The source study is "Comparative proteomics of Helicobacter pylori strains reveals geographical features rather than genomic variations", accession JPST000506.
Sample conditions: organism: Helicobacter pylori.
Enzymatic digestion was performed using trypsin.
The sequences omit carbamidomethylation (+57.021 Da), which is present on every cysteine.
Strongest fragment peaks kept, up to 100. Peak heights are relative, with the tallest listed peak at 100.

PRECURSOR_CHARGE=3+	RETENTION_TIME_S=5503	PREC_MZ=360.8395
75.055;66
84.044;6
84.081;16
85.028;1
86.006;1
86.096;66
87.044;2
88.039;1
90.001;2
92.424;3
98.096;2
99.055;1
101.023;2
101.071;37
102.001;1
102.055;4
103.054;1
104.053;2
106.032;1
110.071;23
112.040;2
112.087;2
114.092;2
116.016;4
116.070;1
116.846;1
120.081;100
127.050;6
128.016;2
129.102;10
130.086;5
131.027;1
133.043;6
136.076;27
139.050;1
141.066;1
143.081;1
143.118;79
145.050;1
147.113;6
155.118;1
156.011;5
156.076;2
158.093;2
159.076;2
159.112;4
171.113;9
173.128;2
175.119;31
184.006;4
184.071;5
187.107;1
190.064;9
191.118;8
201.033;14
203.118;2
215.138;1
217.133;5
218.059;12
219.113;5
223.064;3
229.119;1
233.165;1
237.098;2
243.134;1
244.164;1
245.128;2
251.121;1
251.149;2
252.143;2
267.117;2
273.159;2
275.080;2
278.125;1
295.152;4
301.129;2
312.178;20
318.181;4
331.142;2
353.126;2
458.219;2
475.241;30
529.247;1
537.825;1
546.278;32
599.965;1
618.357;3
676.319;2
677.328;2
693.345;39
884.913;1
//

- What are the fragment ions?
  - y1 +R, 175.119
- y2 +H, 312.178
- y3 +Y, 475.241
- y4 +A, 546.278
- y5 +F, 693.345
- b2 +GC, 218.059
- b3 +G, 275.080
- y1-17, 158.093
- y2-17, 295.152
- y3-17, 458.219
- y4-17, 529.247
- y5-17, 676.319
- a2, 190.064
- internal-GI-28, 143.118
- internal-GI, 171.113
- internal-FA-28, 191.118
- internal-FA, 219.113
- internal-YH, 301.129
- internal-GIF, 318.181
- internal-CGI, 331.142
- Imm-L/I, 86.096
- Imm-H, 110.071
- Imm-R-17, 112.087
- Imm-F, 120.081
- Imm-C(cam), 133.043
- Imm-Y, 136.076

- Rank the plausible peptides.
  GCGIFAYHR (confident, 99%)

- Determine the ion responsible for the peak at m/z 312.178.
  m/z 312.178 is labelled y2, which refers to the last 2 residues (HR), charge 1+.

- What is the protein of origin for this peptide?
  Class II aldolase/adducin N-terminal domain-containing protein (C2842_00600, A0AAN1K363, Helicobacter pylori), residues 186 to 194 (shared; other genes: 32).

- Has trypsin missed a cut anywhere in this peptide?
  Count: 0.

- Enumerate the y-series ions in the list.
  y1, y2, y3, y4 and y5.